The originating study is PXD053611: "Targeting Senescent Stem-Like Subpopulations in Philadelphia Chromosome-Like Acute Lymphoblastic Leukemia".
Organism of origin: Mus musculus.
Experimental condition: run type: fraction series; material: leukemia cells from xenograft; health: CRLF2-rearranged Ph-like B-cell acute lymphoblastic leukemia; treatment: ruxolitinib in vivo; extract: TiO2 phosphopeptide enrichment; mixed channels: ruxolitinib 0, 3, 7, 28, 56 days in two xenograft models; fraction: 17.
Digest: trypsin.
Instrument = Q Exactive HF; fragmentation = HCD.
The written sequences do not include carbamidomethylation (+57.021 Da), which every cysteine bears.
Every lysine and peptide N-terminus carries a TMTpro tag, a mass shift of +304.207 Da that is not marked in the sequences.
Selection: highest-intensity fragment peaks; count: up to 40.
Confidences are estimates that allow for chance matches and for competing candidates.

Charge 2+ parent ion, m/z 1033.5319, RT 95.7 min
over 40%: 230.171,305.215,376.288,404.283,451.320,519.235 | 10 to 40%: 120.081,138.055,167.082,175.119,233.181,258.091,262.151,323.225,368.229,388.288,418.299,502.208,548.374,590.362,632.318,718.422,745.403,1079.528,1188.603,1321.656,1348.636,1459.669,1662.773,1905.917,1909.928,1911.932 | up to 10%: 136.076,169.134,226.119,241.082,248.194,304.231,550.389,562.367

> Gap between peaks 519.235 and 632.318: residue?
Here the gap is 113.083, a match for leucine or isoleucine (L/I) with its residue mass of 113.084.

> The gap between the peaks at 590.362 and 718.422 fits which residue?
The observed gap, 128.060, agrees with the residue mass of glutamine (Q), 128.059.

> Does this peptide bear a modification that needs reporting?
No, none to report.

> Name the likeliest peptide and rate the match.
{"VWQCGGSLEIIPCSR": "99%"}

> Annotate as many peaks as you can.
175.119 y1, 262.151 y2, 519.235 y4, 632.318 y5, 745.403 y6, 1188.603 y11, 1348.636 y12, 1662.773 y14, 404.283 b1, 590.362 b2, 718.422 b3, 1079.528 b7, 1321.656 b9, 502.208 y4-NH3, 1459.669 y13-NH3, 376.288 a1, 562.367 a2, 258.091 int(PC), 305.215 intact tag

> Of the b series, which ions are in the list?
b1, b2, b3, b7 and b9.

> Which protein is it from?
Polypeptide N-acetylgalactosaminyltransferase 2 (Galnt2, Q6PB93), residues 341 to 355.

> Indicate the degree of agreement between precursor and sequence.
The m/z calculates to 1033.5278, so the error is +4.0 ppm.